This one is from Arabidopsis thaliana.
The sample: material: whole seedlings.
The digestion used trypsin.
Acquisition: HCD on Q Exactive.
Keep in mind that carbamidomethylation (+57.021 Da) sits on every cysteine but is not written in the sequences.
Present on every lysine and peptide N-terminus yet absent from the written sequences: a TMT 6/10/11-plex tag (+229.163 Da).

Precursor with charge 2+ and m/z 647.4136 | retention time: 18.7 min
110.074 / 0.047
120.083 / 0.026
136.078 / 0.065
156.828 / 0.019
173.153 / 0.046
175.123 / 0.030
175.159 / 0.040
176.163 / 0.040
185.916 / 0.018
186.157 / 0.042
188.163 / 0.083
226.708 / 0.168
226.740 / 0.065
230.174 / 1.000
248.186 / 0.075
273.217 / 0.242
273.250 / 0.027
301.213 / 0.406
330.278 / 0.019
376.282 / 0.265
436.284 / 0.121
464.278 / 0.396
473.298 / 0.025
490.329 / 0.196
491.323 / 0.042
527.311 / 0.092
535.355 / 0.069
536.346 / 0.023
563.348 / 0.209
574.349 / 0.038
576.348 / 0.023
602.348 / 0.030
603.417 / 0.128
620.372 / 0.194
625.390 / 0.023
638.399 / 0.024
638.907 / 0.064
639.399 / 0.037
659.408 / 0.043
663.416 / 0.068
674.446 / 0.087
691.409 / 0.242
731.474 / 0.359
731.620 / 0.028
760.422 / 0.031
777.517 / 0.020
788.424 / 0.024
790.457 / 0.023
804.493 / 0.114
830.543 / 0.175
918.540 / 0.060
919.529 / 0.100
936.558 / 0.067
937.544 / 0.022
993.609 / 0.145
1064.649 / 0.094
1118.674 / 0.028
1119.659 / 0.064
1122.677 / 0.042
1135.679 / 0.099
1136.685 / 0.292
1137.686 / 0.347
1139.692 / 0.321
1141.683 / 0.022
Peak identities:
  136.078 Imm-Y
  230.174 cleaved tag
  273.217 a1+
  301.213 b1+
  376.282 y1+
  436.284 a2+
  464.278 b2+
  473.298 y2-NH3+
  490.329 y2+
  535.355 a3+
  563.348 b3+
  603.417 y3+
  620.372 b4+
  638.399 precursor-H2O++
  663.416 a5+
  674.446 y4+
  691.409 b5+
  731.474 y5+
  804.493 b6+
  830.543 y6+
  918.540 b7+
  993.609 y7+
Plausible peptides: {"AYVGALNK": 0.99}
Modifications: only the fixed ones; Formula: C54[13C]8H102N12[15N]2O15; Monoisotopic mass: 1292.7858 Da; Precursor error: +20.7 ppm; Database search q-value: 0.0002; Neutral mass: 1292.813 Da; Order not fixed by the main ion series: none